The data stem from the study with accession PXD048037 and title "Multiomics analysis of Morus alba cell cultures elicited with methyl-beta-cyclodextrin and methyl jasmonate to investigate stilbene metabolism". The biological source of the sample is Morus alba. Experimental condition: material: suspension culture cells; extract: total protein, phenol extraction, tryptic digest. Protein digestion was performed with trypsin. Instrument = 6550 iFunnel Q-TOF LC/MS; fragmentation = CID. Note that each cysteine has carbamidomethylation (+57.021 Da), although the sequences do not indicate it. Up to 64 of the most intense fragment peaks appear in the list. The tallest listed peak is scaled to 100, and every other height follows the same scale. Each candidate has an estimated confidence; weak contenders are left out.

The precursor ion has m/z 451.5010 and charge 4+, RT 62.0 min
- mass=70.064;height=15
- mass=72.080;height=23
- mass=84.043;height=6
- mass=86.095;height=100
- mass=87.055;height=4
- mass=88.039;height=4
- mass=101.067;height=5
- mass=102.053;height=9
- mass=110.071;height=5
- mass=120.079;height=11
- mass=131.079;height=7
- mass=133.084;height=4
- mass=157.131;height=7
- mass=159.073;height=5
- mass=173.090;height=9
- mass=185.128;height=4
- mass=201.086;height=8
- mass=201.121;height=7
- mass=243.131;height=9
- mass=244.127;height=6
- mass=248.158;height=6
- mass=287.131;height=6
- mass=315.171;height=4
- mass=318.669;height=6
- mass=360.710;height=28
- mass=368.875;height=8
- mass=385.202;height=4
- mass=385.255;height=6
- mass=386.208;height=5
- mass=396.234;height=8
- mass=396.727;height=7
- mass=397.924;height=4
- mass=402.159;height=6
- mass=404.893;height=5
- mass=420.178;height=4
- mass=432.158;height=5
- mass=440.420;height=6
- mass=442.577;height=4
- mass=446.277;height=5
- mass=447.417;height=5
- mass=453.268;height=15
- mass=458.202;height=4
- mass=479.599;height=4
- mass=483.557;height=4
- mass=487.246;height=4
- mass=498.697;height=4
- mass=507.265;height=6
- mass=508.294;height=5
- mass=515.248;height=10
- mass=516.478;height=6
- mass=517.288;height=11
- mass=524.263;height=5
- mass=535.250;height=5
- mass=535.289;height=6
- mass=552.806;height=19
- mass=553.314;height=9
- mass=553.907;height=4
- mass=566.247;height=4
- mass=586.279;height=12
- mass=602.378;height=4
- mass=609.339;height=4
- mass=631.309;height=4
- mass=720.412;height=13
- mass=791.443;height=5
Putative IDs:
- SAQDIALAELAPTHPIR | confident
Modifications: none
Molecular formula: C79H131N23O25
Calculated monoisotopic mass: 1801.9686 Da
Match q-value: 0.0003
Order taken from the database: S1-A2, E9-L10, P12-H14, P15-R17
Assignments: P immonium = 70.064, E-H2O immonium = 84.043, L/I immonium = 86.095, D immonium = 88.039, E immonium = 102.053, H immonium = 110.071, a2 = 131.079, internal-IA-CO = 157.131, b2 = 159.073, internal-AE-CO = 173.090, internal-IA = 185.128, internal-AE = 201.086, internal-EL = 243.131, b3 = 287.131, y6^2 = 360.710, y10^3 = 368.875, internal-ALAE = 385.202, y3 = 385.255, y7^2 = 396.234, b4 = 402.159, a5 = 487.246, y9-H2O^2 = 508.294, b5 = 515.248, y9^2 = 517.288, y10^2 = 552.806, b6 = 586.279, y11^2 = 609.339, y6 = 720.412, y7 = 791.443